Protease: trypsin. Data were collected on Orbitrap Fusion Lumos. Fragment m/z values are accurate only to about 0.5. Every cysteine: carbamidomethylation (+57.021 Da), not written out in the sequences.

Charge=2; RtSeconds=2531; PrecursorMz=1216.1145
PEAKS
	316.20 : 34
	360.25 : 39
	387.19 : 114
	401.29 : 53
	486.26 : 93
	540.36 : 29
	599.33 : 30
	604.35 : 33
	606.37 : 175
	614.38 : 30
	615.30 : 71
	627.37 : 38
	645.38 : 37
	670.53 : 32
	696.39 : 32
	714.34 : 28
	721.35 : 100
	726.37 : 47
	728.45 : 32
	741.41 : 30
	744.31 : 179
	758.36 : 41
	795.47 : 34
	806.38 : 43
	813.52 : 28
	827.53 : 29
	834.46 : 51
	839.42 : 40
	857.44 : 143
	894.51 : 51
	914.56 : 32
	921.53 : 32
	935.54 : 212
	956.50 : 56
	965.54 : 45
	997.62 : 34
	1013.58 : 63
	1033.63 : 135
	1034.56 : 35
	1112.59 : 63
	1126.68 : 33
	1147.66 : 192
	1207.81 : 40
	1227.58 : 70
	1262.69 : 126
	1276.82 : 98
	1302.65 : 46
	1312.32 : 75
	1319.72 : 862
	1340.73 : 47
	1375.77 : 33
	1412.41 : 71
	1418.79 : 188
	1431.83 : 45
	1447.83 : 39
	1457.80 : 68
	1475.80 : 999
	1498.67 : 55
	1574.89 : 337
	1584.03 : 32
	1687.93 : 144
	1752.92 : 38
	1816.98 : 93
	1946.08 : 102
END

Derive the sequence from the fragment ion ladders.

The precursor has m/z 1216.1145 and charge 2+, which gives a neutral mass of 2430.214 Da.

We read the y series from the C-terminus, starting from water plus a proton (19.018):
y 606.37: +587.35 = a gap that this step does not resolve
y 721.35: +114.98 = D
y 834.46: +113.11 = L/I
y 935.54: +101.08 = T
y 1034.56: +99.02 = V
y 1147.66: +113.10 = L/I
y 1262.69: +115.03 = D
y 1319.72: +57.03 = G
y 1418.79: +99.07 = V
y 1475.80: +57.01 = G
y 1574.89: +99.09 = V
y 1687.93: +113.04 = L/I
y 1816.98: +129.05 = E
y 1946.08: +129.10 = E
Whole peptide (MH+) minus the last y ion: 485.14 = a gap that this step does not resolve

b ladder, starting at 1.007 for a proton, read from the N-terminus:
b 316.20: +315.19 = a gap (could be E + W, in either order)
b 387.19: +70.99 = A
b 486.26: +99.07 = V
b 615.30: +129.04 = E
b 744.31: +129.01 = E
b 857.44: +113.13 = L/I
b 956.50: +99.06 = V
b 1013.58: +57.08 = G
b 1112.59: +99.01 = V

Sequence with mass gaps: (315.19 Da)AVEELVGVGDLVTLD(587.35 Da). L = Leu or Ile.

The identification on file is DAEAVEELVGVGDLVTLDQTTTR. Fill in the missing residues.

DAE accounts for the 315.19 gap (calc. 315.107).
QTTTR accounts for the 587.35 gap (calc. 587.303).
Peptide mass: 2430.213 Da (calculated).

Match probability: 0.99
Identified fragments:
| m/z | ion |
|---|---|
| 316.20 | b3 |
| 360.25 | y3-NH3 |
| 387.19 | b4 |
| 486.26 | b5 |
| 606.37 | y5 |
| 615.30 | b6 |
| 721.35 | y6 |
| 726.37 | b7-H2O |
| 744.31 | b7 |
| 834.46 | y7 |
| 839.42 | b8-H2O |
| 857.44 | b8 |
| 935.54 | y8 |
| 956.50 | b9 |
| 1013.58 | b10 |
| 1034.56 | y9 |
| 1112.59 | b11 |
| 1147.66 | y10 |
| 1262.69 | y11 |
| 1302.65 | y12-NH3 |
| 1319.72 | y12 |
| 1418.79 | y13 |
| 1457.80 | y14-H2O |
| 1475.80 | y14 |
| 1574.89 | y15 |
| 1687.93 | y16 |
| 1816.98 | y17 |
| 1946.08 | y18 |